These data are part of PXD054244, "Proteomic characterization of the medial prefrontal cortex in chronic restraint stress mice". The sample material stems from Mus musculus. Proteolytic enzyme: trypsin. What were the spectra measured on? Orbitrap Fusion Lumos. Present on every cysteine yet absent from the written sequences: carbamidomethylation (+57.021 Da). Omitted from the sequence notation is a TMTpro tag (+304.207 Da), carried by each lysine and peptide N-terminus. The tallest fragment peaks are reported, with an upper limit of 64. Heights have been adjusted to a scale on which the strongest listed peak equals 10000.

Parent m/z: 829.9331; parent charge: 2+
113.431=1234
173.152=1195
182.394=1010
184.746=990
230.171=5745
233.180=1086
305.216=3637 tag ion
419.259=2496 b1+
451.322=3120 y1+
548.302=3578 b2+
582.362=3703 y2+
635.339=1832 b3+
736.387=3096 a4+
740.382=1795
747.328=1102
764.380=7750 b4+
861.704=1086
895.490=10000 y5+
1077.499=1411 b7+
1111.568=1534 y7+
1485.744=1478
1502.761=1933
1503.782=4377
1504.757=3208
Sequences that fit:
* NESEPSEMK (secure)
Modified residues: only the fixed ones
Calculated monoisotopic mass: 1657.8478 Da
Mass error: +2.3 ppm
Matched intensity: 62%
Cleavages seen: 6 of 8
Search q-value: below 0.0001
From protein: Rho GTPase-activating protein 32 (Arhgap32, Q811P8)
Location: 680-688
Species: Mus musculus
Measured neutral mass: 1657.852 Da